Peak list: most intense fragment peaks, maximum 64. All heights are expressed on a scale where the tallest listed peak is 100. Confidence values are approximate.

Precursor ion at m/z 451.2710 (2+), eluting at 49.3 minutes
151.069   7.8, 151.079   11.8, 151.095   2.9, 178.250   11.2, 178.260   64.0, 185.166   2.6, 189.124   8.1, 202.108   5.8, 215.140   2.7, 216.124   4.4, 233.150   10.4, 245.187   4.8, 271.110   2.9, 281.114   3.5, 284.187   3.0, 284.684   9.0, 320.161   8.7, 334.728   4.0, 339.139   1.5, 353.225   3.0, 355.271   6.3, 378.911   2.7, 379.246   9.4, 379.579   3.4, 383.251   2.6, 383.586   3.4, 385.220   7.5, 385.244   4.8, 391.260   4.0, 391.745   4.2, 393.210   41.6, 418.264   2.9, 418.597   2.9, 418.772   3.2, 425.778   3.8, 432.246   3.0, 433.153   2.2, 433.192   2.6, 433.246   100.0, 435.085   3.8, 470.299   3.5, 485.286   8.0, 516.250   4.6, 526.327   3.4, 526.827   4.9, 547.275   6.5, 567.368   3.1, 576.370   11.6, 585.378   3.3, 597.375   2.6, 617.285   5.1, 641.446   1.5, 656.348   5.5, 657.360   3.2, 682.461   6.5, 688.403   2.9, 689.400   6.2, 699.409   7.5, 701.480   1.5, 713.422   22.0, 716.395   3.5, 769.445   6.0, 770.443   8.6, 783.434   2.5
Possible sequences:
1. KLIDSGVGL - 0.65
2. IKIDAATGI - 0.15
3. LKLDQATL - 0.05
The fragments do not clearly separate these candidates.
Neutral mass: 900.527 Da
Peak identities for the leading candidate: {"y(2)": 189.124, "b(3)": 355.271, "y(5)": 432.246, "b(4)": 470.299, "y(6)": 547.275, "b(7)": 713.422, "b(8)": 770.443}

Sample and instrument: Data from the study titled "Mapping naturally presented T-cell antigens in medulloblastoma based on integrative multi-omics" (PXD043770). Source organism: Homo sapiens. Conditions of this sample: material: brain tumor tissue; clinical group: medulloblastoma; extract: HLA class I immunoprecipitation (W6/32). No digest: the peptides were measured without adding a protease. The spectra come from Orbitrap Fusion Lumos, and fragmentation was by CID.